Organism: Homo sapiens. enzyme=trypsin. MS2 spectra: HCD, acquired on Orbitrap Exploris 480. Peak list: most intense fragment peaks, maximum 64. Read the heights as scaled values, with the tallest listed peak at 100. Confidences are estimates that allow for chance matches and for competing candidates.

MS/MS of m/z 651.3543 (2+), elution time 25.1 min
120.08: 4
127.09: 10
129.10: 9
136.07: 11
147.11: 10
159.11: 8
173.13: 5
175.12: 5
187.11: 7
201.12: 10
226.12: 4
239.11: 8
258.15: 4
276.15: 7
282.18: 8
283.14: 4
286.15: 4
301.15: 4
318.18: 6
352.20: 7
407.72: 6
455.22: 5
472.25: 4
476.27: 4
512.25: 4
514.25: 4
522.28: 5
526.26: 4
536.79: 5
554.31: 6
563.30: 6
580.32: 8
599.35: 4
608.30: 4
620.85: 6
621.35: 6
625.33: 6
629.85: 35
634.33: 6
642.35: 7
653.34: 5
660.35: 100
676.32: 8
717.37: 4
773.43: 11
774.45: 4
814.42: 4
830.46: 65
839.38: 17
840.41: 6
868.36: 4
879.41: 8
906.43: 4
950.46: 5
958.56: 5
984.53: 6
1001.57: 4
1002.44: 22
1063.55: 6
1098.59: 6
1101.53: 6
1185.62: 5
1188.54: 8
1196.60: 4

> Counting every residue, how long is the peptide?
Peptide length = 12 residues.

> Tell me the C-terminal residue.
Lysine (K).

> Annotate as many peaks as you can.
129.10	y1-H2O
147.11	y1
159.11	a2
173.13	int(SI-CO)
187.11	b2
201.12	int(SI)
258.15	y2-H2O
276.15	y2
283.14	b3-H2O
286.15	int(NK(carb))
301.15	b3
455.22	b4-NH3
472.25	b4
476.27	y4
512.25	b5-NH3
514.25	int(PSSIE)
563.30	y5
625.33	b6-NH3
642.35	b6
660.35	y6
773.43	y7
830.46	y8
984.53	y9-NH3
1001.57	y9
1098.59	y10-NH3
1185.62	y11-NH3

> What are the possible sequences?
VSNK(carb)GLPSSIEK
Est. probability: 0.90

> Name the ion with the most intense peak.
m/z: 660.35 | Ion: y6 | Description: the last 6 residues (PSSIEK), charge 1+